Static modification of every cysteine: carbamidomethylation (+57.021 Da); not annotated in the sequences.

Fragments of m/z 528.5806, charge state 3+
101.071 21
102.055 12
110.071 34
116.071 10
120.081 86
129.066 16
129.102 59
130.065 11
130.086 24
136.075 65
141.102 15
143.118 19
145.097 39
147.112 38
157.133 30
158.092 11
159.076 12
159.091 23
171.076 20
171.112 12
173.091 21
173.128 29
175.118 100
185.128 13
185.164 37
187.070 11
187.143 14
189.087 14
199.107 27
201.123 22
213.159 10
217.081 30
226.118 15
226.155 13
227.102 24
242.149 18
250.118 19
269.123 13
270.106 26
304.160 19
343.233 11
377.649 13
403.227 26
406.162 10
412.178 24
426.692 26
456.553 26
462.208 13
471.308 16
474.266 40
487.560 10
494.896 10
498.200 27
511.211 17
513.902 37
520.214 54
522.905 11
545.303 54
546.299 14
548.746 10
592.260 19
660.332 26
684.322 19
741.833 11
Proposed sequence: TDALSVEGLDAAVER + a calcium ion in place of two protons (+37.947 Da) (site open) - 0.90
Precursor neutral mass: 1582.720 Da
Identified fragments: y_1 (175.118), y_2 (304.160), y_3 (403.227), y_4 (474.266), y_5 (545.303), y_6 (660.332), y_10++ (548.746), y_11++ (592.260), y_13++ (684.322), y_13+++ (456.553), y_14++ (741.833), y_14+++ (494.896), b_2 (217.081), y_1-NH3 (158.092), b_3-H2O (270.106), a_2 (189.087), precursor-NH3+++ (522.905), internal AAV (242.149), immonium E (102.055)

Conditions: Digestion enzyme: trypsin. The peptide ions were fragmented by HCD; the mass spectrometer was Q Exactive.